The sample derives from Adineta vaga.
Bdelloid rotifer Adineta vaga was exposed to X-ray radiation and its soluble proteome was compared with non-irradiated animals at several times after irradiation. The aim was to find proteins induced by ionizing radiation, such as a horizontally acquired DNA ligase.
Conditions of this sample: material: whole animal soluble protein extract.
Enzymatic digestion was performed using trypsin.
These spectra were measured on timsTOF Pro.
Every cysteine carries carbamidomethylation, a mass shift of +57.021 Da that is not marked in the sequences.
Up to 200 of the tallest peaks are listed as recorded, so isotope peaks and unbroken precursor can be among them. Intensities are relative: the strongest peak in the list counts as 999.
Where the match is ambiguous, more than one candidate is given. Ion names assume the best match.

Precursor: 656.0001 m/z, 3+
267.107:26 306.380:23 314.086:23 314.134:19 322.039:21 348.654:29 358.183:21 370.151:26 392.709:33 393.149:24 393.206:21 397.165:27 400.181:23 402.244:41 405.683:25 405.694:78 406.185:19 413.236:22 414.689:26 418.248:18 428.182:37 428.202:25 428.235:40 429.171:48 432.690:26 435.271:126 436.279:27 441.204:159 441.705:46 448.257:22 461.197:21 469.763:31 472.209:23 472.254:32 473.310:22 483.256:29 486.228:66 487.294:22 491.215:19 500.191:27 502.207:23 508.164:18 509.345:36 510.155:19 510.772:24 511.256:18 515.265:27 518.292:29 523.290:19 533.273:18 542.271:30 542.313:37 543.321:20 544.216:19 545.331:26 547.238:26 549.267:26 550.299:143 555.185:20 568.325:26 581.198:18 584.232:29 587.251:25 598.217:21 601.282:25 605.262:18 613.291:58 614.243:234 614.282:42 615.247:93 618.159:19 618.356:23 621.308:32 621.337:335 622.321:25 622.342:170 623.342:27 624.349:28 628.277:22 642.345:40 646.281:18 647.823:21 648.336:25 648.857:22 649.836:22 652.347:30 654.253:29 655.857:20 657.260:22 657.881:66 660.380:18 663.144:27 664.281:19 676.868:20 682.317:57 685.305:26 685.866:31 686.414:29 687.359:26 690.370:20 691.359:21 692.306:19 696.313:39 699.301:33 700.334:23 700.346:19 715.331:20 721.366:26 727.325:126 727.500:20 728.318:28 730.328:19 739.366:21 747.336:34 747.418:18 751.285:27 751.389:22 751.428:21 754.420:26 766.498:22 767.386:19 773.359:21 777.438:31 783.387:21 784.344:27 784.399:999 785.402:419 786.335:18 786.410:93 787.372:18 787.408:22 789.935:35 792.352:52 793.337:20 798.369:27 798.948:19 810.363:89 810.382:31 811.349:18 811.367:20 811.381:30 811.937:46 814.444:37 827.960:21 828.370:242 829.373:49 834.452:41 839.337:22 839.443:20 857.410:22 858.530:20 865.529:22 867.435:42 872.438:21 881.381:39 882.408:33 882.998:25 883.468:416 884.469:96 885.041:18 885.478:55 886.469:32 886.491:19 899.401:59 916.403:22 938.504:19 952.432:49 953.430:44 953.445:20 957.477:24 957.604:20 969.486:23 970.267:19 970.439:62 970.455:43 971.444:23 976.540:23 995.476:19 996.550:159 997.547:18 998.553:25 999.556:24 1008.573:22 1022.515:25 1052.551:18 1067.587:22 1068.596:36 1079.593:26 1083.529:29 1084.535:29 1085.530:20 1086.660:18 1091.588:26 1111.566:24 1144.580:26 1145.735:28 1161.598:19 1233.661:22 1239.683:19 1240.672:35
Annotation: 435.27 (y3 +FLR) | 550.30 (y4 +D) | 621.34 (y5 +A) | 784.40 (y6 +Y) | 392.71 (y6^2) | 883.47 (y7 +V) | 996.55 (y8 +I) | 1067.59 (y9 +A) | 1239.68 (y11 +TA) | 428.18 (b4) | 614.24 (b6 +DA) | 727.33 (b7 +I) | 828.37 (b8 +T) | 899.40 (b9 +A) | 970.46 (b10 +A) | 1083.53 (b11 +I) | 418.25 (y3-NH3) | 533.27 (y4-NH3) | 810.36 (b8-H2O) | 811.35 (b8-NH3) | 952.43 (b10-H2O) | 400.18 (a4) | 314.13 (internal PDT) | 436.28 (y3 M+1) | 615.25 (b6 M+1) | 622.34 (y5 M+1) | 623.34 (y5 M+2) | 785.40 (y6 M+1) | 786.41 (y6 M+2) | 787.41 (y6 M+3) | 811.37 (b8-H2O M+1) | 829.37 (b8 M+1) | 884.47 (y7 M+1) | 885.48 (y7 M+2) | 953.43 (b10-H2O M+1) | 997.55 (y8 M+1) | 1084.54 (b11 M+1) | 1085.53 (b11 M+2)
Peptide: NPDTDAITAAIVYADFLR - 70% or NPDTDAITAALVYADFLR - 30%